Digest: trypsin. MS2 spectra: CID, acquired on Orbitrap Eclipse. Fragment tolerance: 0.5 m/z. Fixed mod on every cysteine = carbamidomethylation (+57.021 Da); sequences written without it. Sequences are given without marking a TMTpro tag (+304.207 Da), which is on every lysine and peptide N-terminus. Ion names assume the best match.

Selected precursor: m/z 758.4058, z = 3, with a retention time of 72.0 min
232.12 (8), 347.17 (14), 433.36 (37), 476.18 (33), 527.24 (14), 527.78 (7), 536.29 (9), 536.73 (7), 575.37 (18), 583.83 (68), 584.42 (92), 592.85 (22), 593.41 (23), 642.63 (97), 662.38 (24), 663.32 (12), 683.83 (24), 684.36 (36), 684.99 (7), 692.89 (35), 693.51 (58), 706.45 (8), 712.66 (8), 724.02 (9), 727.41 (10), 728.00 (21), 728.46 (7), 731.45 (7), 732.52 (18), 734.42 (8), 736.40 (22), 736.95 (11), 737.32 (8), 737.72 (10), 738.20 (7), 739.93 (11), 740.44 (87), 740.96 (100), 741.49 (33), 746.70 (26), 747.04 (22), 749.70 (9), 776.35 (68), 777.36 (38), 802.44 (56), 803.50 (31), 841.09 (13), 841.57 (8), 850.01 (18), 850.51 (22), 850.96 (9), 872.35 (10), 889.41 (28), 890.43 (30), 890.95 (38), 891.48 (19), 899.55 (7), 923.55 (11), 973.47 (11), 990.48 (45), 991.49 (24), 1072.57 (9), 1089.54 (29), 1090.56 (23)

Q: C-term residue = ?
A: Arginine, symbol R.

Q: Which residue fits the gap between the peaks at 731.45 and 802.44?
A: The residue mass of alanine (A) is 71.04, which matches the gap of 70.99.

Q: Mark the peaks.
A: 232.12 is y2 +GR | 347.17 is y3 +D | 476.18 is y4 +E | 575.37 is y5 +V | 662.38 is y6 +S | 776.35 is y7 +N | 889.41 is y8 +L | 990.48 is y9 +T | 1089.54 is y10 +V | 736.40 is y14^2+ | 433.36 is b1 +Q | 731.45 is b5 | 802.44 is b6 +A | 642.63 is b11^2+ | 692.89 is b12^2+ +T | 749.70 is b13^2+ +L | 850.01 is b15^2+ +NS | 973.47 is y9-NH3 | 1072.57 is y10-NH3 | 727.41 is y14-H2O^2+ | 583.83 is b10-H2O^2+ | 740.44 is b13-H2O^2+ | 841.09 is b15-H2O^2+ | 890.43 is b16-H2O^2+ | 536.29 is y10-H2O^2+ or b9^2+ | 592.85 is b10^2+ or y11-H2O^2+ | 872.35 is y18^2+ or y8-NH3 | 663.32 is y6 13C | 777.36 is y7 13C | 803.50 is b6 13C | 991.49 is y9 13C | 1090.56 is y10 13C

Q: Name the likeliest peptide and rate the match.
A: QPGSGAPATLVTLNSVEDGR [0.99]